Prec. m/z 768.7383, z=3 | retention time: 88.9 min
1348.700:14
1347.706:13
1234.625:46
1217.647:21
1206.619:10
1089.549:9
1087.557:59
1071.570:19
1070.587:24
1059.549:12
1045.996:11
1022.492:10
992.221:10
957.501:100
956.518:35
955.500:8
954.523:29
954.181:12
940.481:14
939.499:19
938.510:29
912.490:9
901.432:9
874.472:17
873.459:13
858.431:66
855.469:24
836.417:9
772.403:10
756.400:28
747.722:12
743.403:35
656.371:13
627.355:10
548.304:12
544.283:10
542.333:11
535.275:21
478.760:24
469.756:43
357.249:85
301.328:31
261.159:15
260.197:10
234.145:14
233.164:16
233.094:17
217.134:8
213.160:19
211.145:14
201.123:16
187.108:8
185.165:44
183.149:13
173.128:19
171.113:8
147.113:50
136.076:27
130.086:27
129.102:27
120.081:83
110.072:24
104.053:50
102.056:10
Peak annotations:
102.056 immonium E
104.053 immonium M
120.081 immonium F
129.102 y1-H2O
130.086 y1-NH3
147.113 y1
171.113 int VA
173.128 int VT-CO
183.149 int PL-CO
185.165 int IV-CO
187.108 b2
201.123 int VT
211.145 int PL
213.160 int IV
233.094 int TM
233.164 int FI-CO
260.197 y2
261.159 int FI
357.249 y3
469.756 b9-H2O^2+
478.760 b9^2+
535.275 b10-H2O^2+
542.333 y5
544.283 b10^2+
627.355 b6
656.371 y6
743.403 y7
756.400 b7
772.403 b14-H2O^2+
855.469 b8
858.431 y8
938.510 b9-H2O
939.499 b9-NH3
940.481 y9-NH3
956.518 b9
957.501 y9
1059.549 y19^2+
1070.587 y10
1087.557 b10
1217.647 y11
1234.625 b11
1347.706 b12
1348.700 y12
Sequences that fit: {"SVARNVEVTMFIVDSNGQPLK": "99%"}
Monoisotopic mass: 2303.1944 Da
Backbone bonds with an ion: 15 of 20
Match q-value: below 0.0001
Order not fixed by the main ion series: S1-V2, A3-V6, G17-Q18

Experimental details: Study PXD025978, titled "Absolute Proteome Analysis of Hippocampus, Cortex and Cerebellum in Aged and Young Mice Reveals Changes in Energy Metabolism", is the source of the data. Species: Mus musculus. Recorded for this sample: strain: C57BL/10J; extract: SDS lysate, MED FASP LysC and trypsin digest. Protease used: trypsin. Data were collected with HCD fragmentation on Q Exactive HF.